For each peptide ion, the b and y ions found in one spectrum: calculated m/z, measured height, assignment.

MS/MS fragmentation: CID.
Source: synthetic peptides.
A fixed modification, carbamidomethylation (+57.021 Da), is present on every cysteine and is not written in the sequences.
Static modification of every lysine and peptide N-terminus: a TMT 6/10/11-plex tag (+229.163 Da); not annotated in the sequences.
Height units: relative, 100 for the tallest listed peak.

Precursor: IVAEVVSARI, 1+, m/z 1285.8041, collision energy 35
442.323 18 b2
446.272 2 y4
513.360 23 b3
545.341 3 y5
642.402 93 b4
644.409 44 y6
741.471 100 b5
773.452 3 y7
840.539 95 b6
844.489 5 y8
927.571 43 b7
943.557 6 y9
998.608 15 b8
1154.709 71 b9

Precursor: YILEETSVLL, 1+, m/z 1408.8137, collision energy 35
506.318 4 b2
619.402 4 b3
748.444 10 b4
877.487 17 b5
978.535 21 b6
1065.567 28 b7
1164.635 50 b8
1277.719 100 b9

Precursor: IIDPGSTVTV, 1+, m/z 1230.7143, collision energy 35
456.338 7 b2
571.365 100 b3
660.356 11 y7
725.440 3 b5
775.383 2 y8
812.472 6 b6
888.467 1 y9
913.519 11 b7
1012.588 24 b8
1113.635 16 b9

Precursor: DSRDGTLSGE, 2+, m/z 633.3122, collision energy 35
205.082 4 y2
292.114 7 y3
345.197 66 b1
380.693 2 b5²⁺
405.198 5 y4
417.701 6 y8²⁺
431.217 11 b6²⁺
432.229 5 b2
461.217 1 y9²⁺
487.759 21 b7²⁺
506.246 2 y5
531.275 37 b8²⁺
559.786 38 b9²⁺
563.267 11 y6
588.330 9 b3
703.357 27 b4
834.395 5 y8
861.426 3 b6
921.427 100 y9
974.510 5 b7
1061.542 1 b8
1118.564 2 b9

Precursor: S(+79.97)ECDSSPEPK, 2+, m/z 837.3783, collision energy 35
376.276 6 y1
397.169 4 b1
473.328 100 y2
526.211 2 b2
602.371 3 y3
686.242 3 b3
699.424 49 y4
786.456 16 y5
801.269 50 b4
873.488 60 y6
888.301 5 b5
975.333 3 b6
988.515 7 y7
1072.386 2 b7
1148.546 7 y8
1201.428 35 b8
1277.588 8 y9
1298.481 1 b9

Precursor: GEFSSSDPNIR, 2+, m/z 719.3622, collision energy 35
416.234 2 b2
499.299 98 y4
563.303 2 b3
650.335 1 b4
701.358 1 y6
824.399 1 b6
875.422 1 y8
939.426 100 b7
1022.490 2 y9
1150.521 1 b9
1263.605 1 b10

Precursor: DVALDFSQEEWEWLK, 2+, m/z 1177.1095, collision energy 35
345.197 11 b1
376.276 14 y1
444.266 15 b2
489.360 13 y2
515.303 25 b3
628.387 19 b4
675.439 31 y3
743.414 100 b5
804.482 15 y4
805.906 5 y10²⁺
863.420 1 y11²⁺
890.482 20 b6
977.514 11 b7
990.561 28 y5
1105.573 10 b8
1119.604 19 y6
1234.615 18 b9
1248.646 16 y7
1363.658 26 b10
1376.705 8 y8
1463.737 25 y9
1549.737 9 b11
1610.805 58 y10
1678.780 21 b12
1725.832 19 y11
1838.916 9 y12
1864.859 8 b13
1909.953 9 y13
1977.943 10 b14

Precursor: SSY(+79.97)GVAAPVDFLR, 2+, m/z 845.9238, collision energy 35
288.203 3 y2
317.202 9 b1
404.234 4 b2
435.271 84 y3
550.298 14 y4
647.264 3 b3
649.367 2 y5
687.826 2 y12²⁺
704.285 6 b4
746.420 100 y6
803.354 30 b5
817.457 42 y7
874.391 43 b6
888.494 32 y8
945.428 88 b7
987.562 7 y9
1044.584 13 y10
1141.549 14 b9
1256.576 65 b10
1287.613 5 y11
1374.645 15 y12
1403.645 5 b11
1516.729 10 b12

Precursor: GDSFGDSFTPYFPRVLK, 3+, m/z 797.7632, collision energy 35
287.192 3 b1
376.276 13 y1
402.219 47 b2
421.295 7 y5²⁺
489.360 18 y2
494.829 7 y6²⁺
576.361 1 y7²⁺
588.428 13 y3
624.887 69 y8²⁺
636.319 10 b4
675.411 23 y9²⁺
693.341 11 b5
744.529 3 y4
748.945 5 y10²⁺
792.461 55 y11²⁺
808.367 100 b6
841.582 17 y5
849.974 6 y12²⁺
878.485 22 y13²⁺
895.399 12 b7
902.431 11 b14²⁺
951.965 20 b15²⁺
988.651 5 y6
995.535 94 y15²⁺
1008.507 8 b16²⁺
1042.468 10 b8
1053.049 7 y16²⁺
1143.516 21 b9
1151.714 3 y7
1248.767 22 y8
1349.814 4 y9
1403.632 6 b11
1550.700 5 b12
1583.915 2 y11

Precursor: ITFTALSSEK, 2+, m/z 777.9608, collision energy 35
343.254 39 b1
376.276 42 y1
444.302 25 b2
505.318 17 y2
591.370 29 b3
592.350 39 y3
679.382 82 y4
692.418 41 b4
763.455 47 b5
792.466 41 y5
863.504 47 y6
876.539 46 b6
963.571 26 b7
964.551 57 y7
1050.603 5 b8
1111.620 36 y8
1179.646 23 b9
1212.667 100 y9

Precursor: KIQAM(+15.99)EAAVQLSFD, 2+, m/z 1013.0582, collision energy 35
481.229 2 y4
587.428 6 b1
609.288 6 y5
623.865 7 b7²⁺
659.384 45 b8²⁺
700.512 6 b2
708.918 45 b9²⁺
772.947 100 b10²⁺
828.571 5 b3
829.489 59 b11²⁺
873.005 36 b12²⁺
899.608 5 b4
946.539 16 b13²⁺
1046.643 3 b5
1175.686 5 b6
1246.723 7 b7
1317.760 11 b8
1416.828 20 b9
1544.887 3 b10